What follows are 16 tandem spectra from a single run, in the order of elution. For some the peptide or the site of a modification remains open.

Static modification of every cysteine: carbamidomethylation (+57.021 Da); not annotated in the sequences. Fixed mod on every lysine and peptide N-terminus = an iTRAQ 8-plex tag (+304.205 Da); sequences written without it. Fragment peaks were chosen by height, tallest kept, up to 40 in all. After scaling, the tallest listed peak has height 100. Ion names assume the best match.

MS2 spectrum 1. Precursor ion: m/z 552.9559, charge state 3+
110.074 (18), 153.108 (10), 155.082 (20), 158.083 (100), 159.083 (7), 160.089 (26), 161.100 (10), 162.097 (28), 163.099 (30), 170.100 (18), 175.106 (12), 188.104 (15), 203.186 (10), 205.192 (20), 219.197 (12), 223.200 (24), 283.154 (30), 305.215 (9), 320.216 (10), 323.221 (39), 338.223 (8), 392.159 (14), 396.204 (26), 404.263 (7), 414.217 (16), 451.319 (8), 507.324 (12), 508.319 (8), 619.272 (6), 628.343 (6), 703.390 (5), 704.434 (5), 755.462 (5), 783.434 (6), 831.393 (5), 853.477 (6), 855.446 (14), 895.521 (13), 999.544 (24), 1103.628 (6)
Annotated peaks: -
Plausible peptides: unidentified

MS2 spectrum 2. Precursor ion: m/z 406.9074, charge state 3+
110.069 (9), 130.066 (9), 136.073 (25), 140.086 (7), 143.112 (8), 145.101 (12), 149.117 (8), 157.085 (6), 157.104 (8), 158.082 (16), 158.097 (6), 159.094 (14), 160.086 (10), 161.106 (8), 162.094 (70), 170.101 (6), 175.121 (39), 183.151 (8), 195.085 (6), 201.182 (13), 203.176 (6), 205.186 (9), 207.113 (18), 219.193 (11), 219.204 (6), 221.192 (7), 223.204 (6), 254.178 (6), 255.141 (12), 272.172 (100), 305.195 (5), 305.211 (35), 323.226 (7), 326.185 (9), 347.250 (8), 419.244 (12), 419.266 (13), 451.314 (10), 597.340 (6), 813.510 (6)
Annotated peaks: -
Plausible peptides: unknown

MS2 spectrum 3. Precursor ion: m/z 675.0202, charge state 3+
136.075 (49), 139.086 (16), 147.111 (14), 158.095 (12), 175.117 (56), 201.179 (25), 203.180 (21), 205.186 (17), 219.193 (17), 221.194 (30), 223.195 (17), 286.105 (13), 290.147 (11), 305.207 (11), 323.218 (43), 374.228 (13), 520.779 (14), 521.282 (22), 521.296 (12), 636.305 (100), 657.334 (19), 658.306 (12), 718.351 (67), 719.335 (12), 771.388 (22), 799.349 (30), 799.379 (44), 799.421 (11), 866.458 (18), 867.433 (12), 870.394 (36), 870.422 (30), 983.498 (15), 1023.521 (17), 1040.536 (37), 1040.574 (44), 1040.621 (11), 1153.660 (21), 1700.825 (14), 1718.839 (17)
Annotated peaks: {"y1": 175.12, "y2": 290.15, "y9": 983.50, "b8-NH3": 1023.52, "b8": 1040.54}
Plausible peptides: {"AVQEGHGGGHGPVFVDR": "outside chance, 30%"}

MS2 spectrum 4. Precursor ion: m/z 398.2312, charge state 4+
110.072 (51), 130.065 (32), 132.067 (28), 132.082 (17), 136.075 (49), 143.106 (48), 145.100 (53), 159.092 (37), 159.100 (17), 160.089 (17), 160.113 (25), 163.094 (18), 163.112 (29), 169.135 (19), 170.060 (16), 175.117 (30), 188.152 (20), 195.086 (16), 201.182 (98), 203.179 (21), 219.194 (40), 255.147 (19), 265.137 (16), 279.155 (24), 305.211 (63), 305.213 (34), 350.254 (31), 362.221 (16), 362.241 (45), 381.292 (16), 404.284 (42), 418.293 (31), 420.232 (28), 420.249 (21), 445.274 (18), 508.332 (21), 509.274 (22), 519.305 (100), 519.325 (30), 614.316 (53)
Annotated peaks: -
Plausible peptides: unassigned

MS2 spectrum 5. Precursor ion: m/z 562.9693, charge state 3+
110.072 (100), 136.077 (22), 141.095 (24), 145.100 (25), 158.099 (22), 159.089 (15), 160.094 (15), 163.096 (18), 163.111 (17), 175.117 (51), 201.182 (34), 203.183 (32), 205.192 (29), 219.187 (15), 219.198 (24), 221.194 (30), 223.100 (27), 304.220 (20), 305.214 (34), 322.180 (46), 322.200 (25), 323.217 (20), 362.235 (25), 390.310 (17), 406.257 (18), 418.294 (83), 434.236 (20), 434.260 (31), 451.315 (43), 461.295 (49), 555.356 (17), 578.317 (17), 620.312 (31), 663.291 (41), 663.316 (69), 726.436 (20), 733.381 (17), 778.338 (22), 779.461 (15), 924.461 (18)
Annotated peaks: -
Plausible peptides: unidentified

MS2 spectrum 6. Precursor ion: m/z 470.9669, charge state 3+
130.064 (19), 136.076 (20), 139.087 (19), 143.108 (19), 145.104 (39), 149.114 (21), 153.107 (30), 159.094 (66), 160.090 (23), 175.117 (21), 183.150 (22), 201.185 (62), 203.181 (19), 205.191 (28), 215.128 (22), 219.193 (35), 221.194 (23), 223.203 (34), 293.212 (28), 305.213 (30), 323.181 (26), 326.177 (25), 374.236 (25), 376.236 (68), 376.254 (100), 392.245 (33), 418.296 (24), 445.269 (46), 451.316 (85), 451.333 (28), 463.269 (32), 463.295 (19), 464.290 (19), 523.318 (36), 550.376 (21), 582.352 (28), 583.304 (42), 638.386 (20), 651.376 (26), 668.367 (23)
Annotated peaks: {"intact tag": 305.21, "b1": 376.25, "y1": 451.32, "b2": 523.32, "y2": 550.38, "b3": 651.38}
Plausible peptides: {"AFQPLVK": "uncertain, 50%"}

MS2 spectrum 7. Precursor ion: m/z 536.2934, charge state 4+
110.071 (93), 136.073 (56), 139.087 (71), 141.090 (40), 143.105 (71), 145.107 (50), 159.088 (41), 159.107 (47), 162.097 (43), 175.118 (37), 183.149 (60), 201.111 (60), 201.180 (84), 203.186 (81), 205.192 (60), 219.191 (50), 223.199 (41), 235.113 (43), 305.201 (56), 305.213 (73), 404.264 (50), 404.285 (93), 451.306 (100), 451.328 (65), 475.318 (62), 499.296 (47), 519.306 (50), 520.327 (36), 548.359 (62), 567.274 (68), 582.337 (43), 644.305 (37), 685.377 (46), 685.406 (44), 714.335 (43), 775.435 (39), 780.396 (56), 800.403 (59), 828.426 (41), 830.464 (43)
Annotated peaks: -
Plausible peptides: no reliable match

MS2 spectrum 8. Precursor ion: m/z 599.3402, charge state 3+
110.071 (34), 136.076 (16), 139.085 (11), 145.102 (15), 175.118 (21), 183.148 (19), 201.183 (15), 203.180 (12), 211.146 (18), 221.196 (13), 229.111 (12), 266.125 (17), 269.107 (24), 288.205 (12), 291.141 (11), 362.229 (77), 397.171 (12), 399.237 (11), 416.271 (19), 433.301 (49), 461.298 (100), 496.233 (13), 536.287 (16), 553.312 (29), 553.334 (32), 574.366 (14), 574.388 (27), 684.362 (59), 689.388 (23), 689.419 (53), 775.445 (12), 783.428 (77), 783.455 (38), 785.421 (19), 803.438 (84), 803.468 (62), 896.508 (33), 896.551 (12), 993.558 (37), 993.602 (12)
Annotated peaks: {"y1": 175.12, "b1": 362.23, "y8++": 689.39, "b5": 803.47, "y5": 993.56}
Plausible peptides: {"GGEVREQEKR": "uncertain, 40%"}

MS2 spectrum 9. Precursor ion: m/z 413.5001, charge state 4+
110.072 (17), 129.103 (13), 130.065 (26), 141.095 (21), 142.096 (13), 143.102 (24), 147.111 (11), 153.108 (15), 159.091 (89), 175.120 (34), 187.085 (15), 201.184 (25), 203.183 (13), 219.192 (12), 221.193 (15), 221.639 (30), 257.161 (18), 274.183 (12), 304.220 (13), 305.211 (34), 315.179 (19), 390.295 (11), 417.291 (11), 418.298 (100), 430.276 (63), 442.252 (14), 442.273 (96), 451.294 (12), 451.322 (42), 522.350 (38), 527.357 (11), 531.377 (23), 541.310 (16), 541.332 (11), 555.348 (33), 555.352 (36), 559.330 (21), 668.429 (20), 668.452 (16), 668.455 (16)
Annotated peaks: {"immonium H": 110.07, "y1": 175.12, "b1++": 221.64, "y2-NH3": 257.16, "y2": 274.18, "intact tag": 305.21, "y4": 430.28, "b1": 442.27, "a2": 527.36, "y5-H2O": 541.31, "b2": 555.35, "y5": 559.33, "b3": 668.43}
Plausible peptides: {"HLLLVDPEGVVR": "secure, 99%"}

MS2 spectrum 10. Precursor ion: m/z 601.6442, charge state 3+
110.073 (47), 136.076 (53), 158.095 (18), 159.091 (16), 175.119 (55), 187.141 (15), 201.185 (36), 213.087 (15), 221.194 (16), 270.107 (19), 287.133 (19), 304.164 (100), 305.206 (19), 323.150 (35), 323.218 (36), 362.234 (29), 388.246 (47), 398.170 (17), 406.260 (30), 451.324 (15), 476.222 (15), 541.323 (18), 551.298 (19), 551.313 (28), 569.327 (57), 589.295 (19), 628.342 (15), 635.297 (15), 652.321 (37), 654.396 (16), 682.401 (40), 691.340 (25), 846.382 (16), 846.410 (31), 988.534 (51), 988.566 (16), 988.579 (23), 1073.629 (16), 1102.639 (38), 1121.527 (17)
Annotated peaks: {"immonium H": 110.07, "immonium Y": 136.08, "y1-NH3": 158.10, "immonium W": 159.09, "y1": 175.12, "b1": 406.26, "a2": 541.32, "b2-H2O": 551.31, "b2": 569.33, "y4-NH3": 635.30, "y4": 652.32, "b3": 682.40, "y6": 846.41, "y8": 1121.53}
Plausible peptides: {"TYLFQGHQYWR": "secure, 99%"}

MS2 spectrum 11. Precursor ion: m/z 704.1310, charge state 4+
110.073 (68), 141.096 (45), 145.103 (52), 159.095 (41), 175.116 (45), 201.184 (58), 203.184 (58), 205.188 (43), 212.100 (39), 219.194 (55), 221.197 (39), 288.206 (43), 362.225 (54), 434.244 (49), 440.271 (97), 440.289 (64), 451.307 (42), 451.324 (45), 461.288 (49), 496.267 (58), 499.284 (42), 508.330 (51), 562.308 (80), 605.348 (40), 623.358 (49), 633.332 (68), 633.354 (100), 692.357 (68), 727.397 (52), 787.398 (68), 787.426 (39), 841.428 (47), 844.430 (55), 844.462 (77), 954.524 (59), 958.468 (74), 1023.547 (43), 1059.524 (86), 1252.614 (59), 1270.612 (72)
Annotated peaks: -
Plausible peptides: none found

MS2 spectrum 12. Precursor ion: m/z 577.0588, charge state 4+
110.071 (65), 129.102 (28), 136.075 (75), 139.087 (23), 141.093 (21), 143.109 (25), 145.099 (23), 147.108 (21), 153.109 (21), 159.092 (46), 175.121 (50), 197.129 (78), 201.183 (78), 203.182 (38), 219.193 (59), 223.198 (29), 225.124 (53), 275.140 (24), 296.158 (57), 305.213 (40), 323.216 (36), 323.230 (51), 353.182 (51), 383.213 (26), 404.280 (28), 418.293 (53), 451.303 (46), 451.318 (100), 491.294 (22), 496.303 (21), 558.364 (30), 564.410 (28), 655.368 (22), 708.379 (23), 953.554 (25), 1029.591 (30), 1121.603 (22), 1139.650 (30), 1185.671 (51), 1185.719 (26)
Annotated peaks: -
Plausible peptides: unidentified

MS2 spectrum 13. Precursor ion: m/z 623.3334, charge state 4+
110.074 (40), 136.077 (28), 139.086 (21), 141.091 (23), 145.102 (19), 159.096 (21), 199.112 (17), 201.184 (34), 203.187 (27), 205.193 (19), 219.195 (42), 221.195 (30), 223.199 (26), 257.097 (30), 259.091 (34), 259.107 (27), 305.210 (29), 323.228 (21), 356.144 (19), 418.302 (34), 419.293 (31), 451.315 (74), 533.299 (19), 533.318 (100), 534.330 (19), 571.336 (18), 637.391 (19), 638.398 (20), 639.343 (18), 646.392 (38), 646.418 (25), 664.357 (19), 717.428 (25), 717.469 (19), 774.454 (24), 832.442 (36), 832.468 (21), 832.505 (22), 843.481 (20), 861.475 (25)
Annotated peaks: {"immonium H": 110.07, "intact tag": 305.21, "internal PEE": 356.14, "b1": 418.30, "y1": 451.32, "b2": 533.32, "y2": 637.39, "b3": 646.42, "b4": 717.43, "y3": 774.45, "b5": 832.47, "y4-H2O": 843.48, "y4": 861.48}
Plausible peptides: {"IDLADPEESLEISHWK": "probable, 95%"}

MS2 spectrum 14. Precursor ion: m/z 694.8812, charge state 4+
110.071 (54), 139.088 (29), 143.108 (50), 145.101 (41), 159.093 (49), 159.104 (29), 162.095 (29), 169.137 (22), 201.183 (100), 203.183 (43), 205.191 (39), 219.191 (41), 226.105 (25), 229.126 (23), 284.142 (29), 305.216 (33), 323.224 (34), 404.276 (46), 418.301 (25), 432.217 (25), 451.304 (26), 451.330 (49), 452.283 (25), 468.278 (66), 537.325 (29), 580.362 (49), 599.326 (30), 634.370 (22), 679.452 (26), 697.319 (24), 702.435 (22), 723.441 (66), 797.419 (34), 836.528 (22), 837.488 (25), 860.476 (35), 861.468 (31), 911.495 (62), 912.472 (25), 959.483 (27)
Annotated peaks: -
Plausible peptides: no peptide assigned

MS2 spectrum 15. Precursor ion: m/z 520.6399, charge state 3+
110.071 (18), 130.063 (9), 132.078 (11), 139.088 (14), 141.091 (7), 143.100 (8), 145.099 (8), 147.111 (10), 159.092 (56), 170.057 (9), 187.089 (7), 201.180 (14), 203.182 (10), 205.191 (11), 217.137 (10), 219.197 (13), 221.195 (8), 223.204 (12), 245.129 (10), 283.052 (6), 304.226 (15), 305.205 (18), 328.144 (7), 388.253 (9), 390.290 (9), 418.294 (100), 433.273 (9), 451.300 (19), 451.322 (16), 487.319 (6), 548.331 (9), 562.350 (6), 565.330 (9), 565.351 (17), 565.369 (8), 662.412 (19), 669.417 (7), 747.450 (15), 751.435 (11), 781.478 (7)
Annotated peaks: {"immonium W": 159.09, "b1": 418.29, "y1": 451.32, "y2-NH3": 548.33, "y2": 565.37, "b3": 662.41, "y3": 751.44}
Plausible peptides: {"LPFFWNK": "favoured, 80%"}

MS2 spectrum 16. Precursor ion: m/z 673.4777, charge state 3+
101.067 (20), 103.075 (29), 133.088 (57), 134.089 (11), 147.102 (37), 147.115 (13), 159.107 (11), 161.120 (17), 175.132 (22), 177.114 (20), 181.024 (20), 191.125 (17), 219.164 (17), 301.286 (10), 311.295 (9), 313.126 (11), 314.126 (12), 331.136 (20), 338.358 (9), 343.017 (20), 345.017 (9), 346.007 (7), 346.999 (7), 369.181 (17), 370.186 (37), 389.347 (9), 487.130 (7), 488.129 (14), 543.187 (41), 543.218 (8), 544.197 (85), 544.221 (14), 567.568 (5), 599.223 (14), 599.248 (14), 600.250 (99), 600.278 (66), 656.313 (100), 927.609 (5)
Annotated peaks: -
Plausible peptides: unidentified

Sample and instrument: Organism of origin: Felis catus. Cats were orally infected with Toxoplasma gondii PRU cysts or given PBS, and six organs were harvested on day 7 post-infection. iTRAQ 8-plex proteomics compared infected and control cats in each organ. Sample conditions: time: 7 days post-infection. Digestion protease: trypsin. Recorded on TripleTOF 5600.